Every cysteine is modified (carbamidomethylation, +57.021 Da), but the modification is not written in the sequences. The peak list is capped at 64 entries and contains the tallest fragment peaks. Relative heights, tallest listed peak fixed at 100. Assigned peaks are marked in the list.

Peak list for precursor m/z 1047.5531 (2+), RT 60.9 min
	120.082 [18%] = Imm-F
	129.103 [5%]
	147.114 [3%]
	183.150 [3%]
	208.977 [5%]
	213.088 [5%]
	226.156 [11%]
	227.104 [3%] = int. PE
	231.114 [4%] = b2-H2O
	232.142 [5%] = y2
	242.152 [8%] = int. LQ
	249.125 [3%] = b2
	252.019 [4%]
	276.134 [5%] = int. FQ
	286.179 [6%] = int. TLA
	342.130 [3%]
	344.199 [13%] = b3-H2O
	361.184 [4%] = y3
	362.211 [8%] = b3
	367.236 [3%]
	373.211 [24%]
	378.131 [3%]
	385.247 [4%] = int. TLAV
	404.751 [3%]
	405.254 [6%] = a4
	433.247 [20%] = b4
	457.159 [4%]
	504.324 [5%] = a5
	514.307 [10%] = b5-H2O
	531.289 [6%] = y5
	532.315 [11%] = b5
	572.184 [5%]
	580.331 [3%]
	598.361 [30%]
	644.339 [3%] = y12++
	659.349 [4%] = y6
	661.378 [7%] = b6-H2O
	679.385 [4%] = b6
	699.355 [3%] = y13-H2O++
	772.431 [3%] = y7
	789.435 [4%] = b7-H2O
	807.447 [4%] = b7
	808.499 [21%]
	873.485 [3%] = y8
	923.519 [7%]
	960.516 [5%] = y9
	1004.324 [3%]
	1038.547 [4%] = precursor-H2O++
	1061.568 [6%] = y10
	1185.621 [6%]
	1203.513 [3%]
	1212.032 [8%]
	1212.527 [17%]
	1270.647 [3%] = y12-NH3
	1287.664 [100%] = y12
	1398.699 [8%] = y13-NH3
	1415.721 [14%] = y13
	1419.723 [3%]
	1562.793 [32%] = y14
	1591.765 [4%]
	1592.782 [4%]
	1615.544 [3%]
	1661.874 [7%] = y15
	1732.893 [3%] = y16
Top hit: FTLAVFQPETSTLQGLEGR - 99%
PTMs: none
Formula: C94H148N24O30
Mass error: +5.9 ppm
From protein: Centrosomal protein 43 (CEP43, O95684)
Organism: Homo sapiens
Precursor neutral mass: 2093.092 Da
Residues whose order the peaks leave open: F1-T2, P8-E9, G15-L16, G18-R19

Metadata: The sample material stems from Homo sapiens. Precursors were fragmented using HCD.